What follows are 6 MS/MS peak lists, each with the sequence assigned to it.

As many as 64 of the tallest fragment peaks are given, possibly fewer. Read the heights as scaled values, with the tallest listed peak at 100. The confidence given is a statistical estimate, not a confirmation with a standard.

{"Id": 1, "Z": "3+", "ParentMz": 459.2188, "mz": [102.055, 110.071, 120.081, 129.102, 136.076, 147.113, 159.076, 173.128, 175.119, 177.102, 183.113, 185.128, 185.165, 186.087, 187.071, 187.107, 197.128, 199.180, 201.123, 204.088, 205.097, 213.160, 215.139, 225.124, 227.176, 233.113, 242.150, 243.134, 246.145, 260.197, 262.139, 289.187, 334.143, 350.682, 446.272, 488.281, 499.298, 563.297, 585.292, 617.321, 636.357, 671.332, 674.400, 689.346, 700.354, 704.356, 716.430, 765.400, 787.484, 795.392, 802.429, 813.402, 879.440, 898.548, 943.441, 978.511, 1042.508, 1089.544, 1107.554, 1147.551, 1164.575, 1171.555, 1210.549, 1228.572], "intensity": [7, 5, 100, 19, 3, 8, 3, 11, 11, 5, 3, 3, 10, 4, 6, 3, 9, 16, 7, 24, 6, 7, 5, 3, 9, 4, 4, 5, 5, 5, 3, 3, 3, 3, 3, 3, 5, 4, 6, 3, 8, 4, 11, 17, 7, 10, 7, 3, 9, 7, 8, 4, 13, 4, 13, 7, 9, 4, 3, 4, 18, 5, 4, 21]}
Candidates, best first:
1. FGEVNEHQIM[Oxidation]R [0.99]
What each peak is:
102.055: immonium E
110.071: immonium H
120.081: immonium F
175.119: y1
177.102: a2
205.097: b2
334.143: b3
350.682: y5²⁺
499.298: y4-CH4SO
563.297: y4
636.357: y5-CH4SO
700.354: y5
765.400: y6-CH4SO
879.440: y7-CH4SO
943.441: y7
978.511: y8-CH4SO
1042.508: y8
1107.554: y9-CH4SO
1164.575: y10-CH4SO
1171.555: y9
1228.572: y10

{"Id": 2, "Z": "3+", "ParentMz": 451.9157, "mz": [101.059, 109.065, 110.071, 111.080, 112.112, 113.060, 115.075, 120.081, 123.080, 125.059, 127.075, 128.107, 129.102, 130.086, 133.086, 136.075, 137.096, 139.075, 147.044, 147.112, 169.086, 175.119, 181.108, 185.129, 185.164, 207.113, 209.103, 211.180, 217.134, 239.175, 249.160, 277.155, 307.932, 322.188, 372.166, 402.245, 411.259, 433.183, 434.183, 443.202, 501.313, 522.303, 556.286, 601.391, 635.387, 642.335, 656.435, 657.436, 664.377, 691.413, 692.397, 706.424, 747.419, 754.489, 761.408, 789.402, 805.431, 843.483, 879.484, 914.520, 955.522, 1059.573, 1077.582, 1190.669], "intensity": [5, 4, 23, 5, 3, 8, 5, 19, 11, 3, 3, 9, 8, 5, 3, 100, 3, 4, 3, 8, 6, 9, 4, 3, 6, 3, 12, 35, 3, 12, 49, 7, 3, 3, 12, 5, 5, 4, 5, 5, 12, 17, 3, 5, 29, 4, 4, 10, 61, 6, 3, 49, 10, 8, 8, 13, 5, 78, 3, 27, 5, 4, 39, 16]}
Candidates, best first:
1. YIYAHALTVFR [0.99]
What each peak is:
110.071: immonium H
120.081: immonium F
136.075: immonium Y
175.119: y1
181.108: internal-AH-CO
185.129: internal-AL
209.103: internal-AH
249.160: a2
277.155: b2
322.188: y2
372.166: internal-YAH
443.202: internal-YAHA
522.303: y4
635.387: y5
706.424: y6
843.483: y7
914.520: y8
1059.573: y9-H2O
1077.582: y9
1190.669: y10

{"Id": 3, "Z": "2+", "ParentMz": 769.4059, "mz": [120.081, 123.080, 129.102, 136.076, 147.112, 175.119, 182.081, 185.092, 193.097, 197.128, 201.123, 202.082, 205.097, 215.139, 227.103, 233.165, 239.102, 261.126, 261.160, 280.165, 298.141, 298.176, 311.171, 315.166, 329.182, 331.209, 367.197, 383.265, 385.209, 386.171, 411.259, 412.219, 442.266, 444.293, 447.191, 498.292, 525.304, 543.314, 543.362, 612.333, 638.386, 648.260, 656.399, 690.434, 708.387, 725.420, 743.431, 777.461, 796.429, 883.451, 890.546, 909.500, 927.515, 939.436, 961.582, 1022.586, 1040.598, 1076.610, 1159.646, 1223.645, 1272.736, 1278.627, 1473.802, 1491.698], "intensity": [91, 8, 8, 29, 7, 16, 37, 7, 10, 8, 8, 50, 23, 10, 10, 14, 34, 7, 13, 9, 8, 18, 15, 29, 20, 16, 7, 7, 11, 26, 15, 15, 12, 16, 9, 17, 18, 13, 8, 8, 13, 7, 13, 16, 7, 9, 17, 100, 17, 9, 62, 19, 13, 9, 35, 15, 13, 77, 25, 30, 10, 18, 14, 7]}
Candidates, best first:
1. SNLM[Oxidation]DAISFVLGVR [0.99]
What each peak is:
120.081: immonium F
175.119: y1
201.123: internal-IS
202.082: b2
261.126: internal-LM[Oxidation]
298.141: b3-NH3
315.166: b3
331.209: y3
444.293: y4
447.191: internal-LM[Oxidation]DA
543.362: y5
648.260: b6
690.434: y6
777.461: y7
890.546: y8
961.582: y9
1076.610: y10
1159.646: y11-CH4SO
1223.645: y11
1272.736: y12-CH4SO

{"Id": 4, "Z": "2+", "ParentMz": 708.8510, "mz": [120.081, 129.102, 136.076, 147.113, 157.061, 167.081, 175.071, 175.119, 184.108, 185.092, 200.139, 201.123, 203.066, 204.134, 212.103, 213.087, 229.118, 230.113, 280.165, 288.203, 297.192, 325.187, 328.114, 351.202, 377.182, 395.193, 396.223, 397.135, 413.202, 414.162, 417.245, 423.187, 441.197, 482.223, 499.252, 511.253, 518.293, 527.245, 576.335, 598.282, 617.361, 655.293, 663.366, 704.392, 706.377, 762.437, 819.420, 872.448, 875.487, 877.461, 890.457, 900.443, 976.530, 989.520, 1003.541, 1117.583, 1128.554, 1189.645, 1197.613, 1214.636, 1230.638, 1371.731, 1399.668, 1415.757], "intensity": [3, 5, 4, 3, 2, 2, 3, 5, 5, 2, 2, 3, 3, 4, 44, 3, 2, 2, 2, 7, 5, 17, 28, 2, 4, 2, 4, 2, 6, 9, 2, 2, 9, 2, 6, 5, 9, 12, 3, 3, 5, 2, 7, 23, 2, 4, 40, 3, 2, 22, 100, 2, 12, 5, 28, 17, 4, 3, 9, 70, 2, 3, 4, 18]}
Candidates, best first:
1. SDPNLADSVTELR [0.99]
What each peak is:
175.071: a2
175.119: y1
184.108: internal-PN-CO
185.092: internal-DP-CO
201.123: internal-VT
203.066: b2
212.103: internal-PN
213.087: internal-DP
288.203: y2
325.187: internal-PNL
396.223: internal-PNLA
397.135: b4-NH3
414.162: b4
417.245: y3
499.252: a5
511.253: internal-PNLAD
518.293: y4
527.245: b5
598.282: b6
617.361: y5
704.392: y6
819.420: y7
872.448: y8-H2O
890.457: y8
1003.541: y9
1117.583: y10
1197.613: y11-NH3
1214.636: y11

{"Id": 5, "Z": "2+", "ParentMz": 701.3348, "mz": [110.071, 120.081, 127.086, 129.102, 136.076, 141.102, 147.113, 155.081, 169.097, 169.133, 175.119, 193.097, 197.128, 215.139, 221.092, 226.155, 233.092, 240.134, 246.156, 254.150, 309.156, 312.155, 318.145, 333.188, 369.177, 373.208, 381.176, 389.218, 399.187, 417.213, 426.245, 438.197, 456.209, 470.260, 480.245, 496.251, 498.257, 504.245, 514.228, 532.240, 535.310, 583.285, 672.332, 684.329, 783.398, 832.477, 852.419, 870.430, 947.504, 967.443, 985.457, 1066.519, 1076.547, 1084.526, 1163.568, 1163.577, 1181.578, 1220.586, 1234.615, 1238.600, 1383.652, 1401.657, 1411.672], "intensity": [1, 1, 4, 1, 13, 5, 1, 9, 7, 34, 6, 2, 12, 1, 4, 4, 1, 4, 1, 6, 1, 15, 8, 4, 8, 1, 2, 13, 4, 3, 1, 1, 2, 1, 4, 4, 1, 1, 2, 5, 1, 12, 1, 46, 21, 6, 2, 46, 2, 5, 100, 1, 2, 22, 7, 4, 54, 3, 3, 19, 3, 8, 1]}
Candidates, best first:
1. YGPVDSVTSYSAR [0.99]
What each peak is:
127.086: internal-GP-CO
136.076: immonium Y
155.081: internal-GP
169.133: internal-PV-CO
175.119: y1
193.097: a2
197.128: internal-PV
221.092: b2
246.156: y2
254.150: internal-GPV
312.155: internal-PVD
318.145: b3
333.188: y3
369.177: internal-GPVD
389.218: a4
399.187: internal-PVDS
417.213: b4
496.251: y4
498.257: internal-PVDSV
504.245: a5
514.228: b5-H2O
532.240: b5
583.285: y5
684.329: y6
783.398: y7
852.419: y8-H2O
870.430: y8
967.443: y9-H2O
985.457: y9
1066.519: y10-H2O
1084.526: y10
1163.568: y11-H2O
1181.578: y11
1220.586: y12-H2O
1238.600: y12
1401.657: precursor

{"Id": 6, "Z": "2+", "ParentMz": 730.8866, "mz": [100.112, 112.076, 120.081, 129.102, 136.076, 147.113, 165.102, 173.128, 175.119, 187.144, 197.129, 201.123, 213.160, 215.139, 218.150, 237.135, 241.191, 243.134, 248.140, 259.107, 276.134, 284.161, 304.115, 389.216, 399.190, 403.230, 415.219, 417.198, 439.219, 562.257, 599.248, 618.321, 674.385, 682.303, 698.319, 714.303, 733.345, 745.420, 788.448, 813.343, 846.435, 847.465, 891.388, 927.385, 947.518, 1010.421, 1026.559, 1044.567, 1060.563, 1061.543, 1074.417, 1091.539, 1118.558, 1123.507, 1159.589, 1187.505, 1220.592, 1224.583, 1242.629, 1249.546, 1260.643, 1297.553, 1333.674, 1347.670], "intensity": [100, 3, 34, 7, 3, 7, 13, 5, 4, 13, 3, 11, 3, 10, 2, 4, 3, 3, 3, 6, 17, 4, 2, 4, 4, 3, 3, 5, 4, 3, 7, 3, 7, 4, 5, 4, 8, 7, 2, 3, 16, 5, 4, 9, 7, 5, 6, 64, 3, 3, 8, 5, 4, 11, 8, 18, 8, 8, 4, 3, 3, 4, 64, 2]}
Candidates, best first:
1. LSTDPTTASELVAR [0.99]
What each peak is:
173.128: a2
175.119: y1
201.123: b2
284.161: b3-H2O
304.115: internal-STD
399.190: b4-H2O
417.198: b4
674.385: y6
745.420: y7
947.518: y9
1026.559: y10-H2O
1044.567: y10
1159.589: y11
1242.629: y12-H2O
1260.643: y12
1347.670: y13

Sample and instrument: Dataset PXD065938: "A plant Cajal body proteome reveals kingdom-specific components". The sample comes from Nicotiana benthamiana. Digest: trypsin. The software merged each recognised isotope cluster into one peak at charge 1.